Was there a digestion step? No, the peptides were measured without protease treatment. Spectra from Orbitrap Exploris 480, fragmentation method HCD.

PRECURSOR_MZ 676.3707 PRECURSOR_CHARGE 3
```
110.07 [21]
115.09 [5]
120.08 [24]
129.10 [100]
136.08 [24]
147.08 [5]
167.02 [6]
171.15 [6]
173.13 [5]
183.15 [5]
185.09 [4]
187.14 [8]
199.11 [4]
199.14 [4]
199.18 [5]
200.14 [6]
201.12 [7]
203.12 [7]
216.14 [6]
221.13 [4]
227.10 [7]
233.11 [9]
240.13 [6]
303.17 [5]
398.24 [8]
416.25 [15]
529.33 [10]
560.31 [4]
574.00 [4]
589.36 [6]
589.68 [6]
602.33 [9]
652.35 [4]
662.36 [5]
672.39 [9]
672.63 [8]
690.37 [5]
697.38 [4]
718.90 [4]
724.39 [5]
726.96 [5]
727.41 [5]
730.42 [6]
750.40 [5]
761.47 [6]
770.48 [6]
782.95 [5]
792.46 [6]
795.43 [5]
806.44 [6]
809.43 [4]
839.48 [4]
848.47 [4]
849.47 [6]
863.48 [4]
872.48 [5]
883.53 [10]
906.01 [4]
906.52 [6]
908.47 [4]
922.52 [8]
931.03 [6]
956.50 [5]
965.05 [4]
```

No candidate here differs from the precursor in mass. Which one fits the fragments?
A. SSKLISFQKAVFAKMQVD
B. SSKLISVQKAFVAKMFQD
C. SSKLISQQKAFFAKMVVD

C = SSKLISQQKAFFAKMVVD. Matching the b and y ions to the spectrum gives 5 for A, 4 for B and 12 for C.

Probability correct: 0.99
Labelled peaks:
* 120.08 = Imm-F
* 416.25 = b4
* 529.33 = b5
* 233.11 = y2
* 398.24 = b4-H2O
* 806.44 = y14++
* 303.17 = b3
* 956.50 = y8
* 782.95 = b14++
* 872.48 = b8
* 147.08 = a2
* 662.36 = y6
* 848.47 = b15++
* 697.38 = y12-H2O++
* 718.90 = b13++
* 809.43 = y7